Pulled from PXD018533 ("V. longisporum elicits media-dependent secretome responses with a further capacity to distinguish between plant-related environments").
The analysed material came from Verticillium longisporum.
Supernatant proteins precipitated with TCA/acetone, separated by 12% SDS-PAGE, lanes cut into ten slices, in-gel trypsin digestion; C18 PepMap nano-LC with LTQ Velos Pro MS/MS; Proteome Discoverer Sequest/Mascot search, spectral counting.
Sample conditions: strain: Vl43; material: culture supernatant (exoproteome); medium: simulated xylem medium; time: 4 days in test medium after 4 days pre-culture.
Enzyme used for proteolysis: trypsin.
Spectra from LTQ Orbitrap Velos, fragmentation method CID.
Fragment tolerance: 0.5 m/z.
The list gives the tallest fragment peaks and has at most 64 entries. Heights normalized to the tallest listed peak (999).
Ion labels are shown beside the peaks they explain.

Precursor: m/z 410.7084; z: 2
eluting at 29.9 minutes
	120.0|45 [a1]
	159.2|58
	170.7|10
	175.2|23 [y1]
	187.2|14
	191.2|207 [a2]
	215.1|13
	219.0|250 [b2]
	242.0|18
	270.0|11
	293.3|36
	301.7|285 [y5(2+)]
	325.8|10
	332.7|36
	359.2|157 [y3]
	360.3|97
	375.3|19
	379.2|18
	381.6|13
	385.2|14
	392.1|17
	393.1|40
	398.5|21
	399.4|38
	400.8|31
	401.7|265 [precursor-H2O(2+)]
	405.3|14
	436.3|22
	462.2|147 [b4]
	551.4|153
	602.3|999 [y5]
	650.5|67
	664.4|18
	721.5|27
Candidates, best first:
1. M(+15.99)ASRSPR (prob. 0.65)
2. something else (prob. 0.35)